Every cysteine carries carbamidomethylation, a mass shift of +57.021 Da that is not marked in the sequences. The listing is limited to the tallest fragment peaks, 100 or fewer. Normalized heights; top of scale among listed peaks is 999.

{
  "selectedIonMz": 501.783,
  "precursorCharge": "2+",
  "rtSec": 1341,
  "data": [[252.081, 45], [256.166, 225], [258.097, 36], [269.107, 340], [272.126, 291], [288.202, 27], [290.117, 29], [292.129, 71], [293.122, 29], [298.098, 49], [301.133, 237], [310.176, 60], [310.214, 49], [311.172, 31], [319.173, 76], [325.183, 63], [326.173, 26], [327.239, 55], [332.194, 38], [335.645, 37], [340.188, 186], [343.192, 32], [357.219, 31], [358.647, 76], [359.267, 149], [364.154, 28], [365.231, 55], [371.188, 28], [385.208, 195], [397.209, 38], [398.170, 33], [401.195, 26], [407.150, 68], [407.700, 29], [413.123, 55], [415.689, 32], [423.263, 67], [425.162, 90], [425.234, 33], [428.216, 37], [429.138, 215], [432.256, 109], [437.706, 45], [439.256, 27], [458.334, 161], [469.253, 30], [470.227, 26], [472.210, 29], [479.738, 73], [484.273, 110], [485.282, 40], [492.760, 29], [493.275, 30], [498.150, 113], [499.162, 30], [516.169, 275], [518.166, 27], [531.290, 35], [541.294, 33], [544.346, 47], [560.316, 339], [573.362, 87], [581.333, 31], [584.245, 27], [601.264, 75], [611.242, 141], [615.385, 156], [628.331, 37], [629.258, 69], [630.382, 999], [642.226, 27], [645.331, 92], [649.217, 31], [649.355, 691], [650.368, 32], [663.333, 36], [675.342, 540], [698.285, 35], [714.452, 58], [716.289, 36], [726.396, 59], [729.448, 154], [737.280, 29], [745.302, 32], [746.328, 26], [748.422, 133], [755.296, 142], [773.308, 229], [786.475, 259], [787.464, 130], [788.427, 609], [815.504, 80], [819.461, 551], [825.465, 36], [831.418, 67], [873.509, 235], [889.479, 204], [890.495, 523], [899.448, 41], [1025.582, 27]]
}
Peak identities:
| m/z | ion |
|---|---|
| 319.173 | y3 |
| 432.256 | y4 |
| 560.316 | y6 |
| 675.342 | y7 |
| 788.427 | y8 |
| 889.479 | y9 |
| 485.282 | y5-H2O |
| 310.214 | b3-H2O |
Peptide call: LTLDGALGSR
Match probability: 0.99
Molecular formula: C42H75N13O15
Theoretical neutral mass: 1001.5506 Da
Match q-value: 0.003
Precursor neutral mass: 1001.551 Da
Another precursor seems to contribute: MHCSISGVGDVLVK [z=3] - b2 269.107, y3 359.267, b3 429.138, y4 458.334, b4 516.169, y5 573.362, b5 629.258, y6 630.382, b6 716.289, y7 729.448, b7 773.308, y8 786.475, y9 873.509

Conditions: Organism of origin: Myxococcus xanthus DK 1622. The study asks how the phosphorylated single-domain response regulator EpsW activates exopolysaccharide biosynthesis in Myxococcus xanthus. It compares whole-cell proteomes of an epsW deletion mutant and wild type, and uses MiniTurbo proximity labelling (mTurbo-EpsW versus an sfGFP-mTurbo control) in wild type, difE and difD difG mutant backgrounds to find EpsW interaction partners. Sample conditions: strain: DK1622 background; material: cells. The proteins underwent trypsin digestion. Fragmentation: HCD; instrument: Orbitrap Exploris 480.